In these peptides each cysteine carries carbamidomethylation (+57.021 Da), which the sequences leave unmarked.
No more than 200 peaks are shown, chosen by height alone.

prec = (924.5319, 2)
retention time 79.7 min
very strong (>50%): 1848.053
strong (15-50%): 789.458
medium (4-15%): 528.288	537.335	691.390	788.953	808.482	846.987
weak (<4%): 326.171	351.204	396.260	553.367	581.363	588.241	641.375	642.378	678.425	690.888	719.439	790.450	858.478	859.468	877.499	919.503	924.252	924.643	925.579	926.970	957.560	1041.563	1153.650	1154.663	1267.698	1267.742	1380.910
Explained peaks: 528.29 = y4+; 641.38 = y5+; 877.50 = y7+; 1153.65 = y9+; 1267.70 = y10+; 690.89 = y11++; 581.36 = b6+; 808.48 = b8+; 788.95 = b14++; 351.20 = b4-H2O+; 553.37 = a6+; 1848.05 = p+; 642.38 = y5+ M+1
First choice: ASLPVLNIYHVLQQPR
Estimated probability: 90%
Chemical formula: C85H138N24O22 | Monoisotopic mass: 1847.0418 Da | Source protein: Low-density lipoprotein receptor-related protein 2-like (LOC113109438, A0A6P6Q6J1) | Location: 496-511

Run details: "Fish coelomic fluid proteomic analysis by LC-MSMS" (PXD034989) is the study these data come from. Protease for the digest: trypsin. For these measurements the instrument was timsTOF Pro.